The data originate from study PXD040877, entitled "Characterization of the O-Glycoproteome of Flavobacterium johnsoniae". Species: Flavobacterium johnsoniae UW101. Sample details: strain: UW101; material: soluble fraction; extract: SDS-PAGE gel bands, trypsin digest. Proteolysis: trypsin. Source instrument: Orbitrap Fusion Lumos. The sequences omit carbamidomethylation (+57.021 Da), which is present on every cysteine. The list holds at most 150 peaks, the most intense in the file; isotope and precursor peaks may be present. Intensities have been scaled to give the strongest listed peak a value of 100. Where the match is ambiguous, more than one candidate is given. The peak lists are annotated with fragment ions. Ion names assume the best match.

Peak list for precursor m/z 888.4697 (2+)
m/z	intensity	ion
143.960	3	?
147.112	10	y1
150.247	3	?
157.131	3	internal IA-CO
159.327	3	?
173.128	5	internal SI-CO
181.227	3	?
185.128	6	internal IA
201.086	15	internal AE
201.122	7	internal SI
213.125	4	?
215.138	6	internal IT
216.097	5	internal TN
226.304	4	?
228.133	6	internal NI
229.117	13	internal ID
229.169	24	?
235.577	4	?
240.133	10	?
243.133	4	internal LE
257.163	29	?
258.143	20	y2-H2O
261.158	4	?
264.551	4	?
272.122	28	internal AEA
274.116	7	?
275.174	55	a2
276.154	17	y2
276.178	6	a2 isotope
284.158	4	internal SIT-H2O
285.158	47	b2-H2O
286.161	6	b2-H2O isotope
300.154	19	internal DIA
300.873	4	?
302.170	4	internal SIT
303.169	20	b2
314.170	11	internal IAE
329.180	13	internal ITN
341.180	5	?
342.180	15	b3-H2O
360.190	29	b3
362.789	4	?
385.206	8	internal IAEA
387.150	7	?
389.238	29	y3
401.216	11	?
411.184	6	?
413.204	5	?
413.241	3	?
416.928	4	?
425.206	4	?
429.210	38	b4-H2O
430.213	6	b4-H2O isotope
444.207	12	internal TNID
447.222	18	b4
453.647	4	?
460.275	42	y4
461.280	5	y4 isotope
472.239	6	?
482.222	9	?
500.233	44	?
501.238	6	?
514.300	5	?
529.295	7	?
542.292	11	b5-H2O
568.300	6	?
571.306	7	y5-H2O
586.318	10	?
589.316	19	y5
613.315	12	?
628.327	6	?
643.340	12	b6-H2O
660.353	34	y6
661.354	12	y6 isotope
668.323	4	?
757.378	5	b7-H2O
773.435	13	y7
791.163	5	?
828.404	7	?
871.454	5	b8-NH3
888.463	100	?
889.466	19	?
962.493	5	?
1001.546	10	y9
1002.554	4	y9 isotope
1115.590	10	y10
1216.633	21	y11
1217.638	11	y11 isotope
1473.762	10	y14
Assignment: [Acetyl]-LFGSITNIDIAEALEK, probability 85% / something unlisted, probability 15%
Modified residues: acetylation on the N-terminus | Mass error: -5.9 ppm | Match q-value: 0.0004 | Taxon: Flavobacterium johnsoniae | Neutral mass: 1774.925 Da